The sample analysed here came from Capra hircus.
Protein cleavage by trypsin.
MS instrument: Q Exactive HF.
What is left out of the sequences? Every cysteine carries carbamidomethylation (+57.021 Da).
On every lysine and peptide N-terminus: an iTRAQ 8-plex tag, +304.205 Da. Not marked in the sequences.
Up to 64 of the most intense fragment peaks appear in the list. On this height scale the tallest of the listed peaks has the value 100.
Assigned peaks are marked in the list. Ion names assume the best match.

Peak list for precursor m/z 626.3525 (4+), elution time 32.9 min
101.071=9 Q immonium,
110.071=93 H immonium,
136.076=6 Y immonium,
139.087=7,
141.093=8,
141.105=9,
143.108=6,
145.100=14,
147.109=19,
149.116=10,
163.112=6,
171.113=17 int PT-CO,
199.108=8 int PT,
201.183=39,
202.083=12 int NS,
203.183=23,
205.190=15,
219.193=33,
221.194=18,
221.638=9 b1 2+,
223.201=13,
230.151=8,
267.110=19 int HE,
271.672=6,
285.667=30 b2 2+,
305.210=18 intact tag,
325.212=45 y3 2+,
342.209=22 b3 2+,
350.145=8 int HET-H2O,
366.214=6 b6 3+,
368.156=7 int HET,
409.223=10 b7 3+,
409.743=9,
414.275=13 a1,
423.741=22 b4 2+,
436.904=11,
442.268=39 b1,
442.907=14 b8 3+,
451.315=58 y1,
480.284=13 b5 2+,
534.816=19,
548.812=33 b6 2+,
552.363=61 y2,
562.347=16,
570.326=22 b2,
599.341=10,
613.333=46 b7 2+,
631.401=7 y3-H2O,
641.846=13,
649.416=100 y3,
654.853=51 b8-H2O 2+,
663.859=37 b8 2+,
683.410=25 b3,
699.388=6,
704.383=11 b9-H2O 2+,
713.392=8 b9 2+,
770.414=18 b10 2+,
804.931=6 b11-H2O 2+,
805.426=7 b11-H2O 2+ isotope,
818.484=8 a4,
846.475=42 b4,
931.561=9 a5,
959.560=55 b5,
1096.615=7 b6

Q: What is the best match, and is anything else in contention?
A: HQLYIHETVNSNIPTK (confident, 99%)

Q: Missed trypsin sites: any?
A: None were missed.

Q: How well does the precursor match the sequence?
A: With a calculated m/z of 626.3536, the error comes to -1.7 ppm.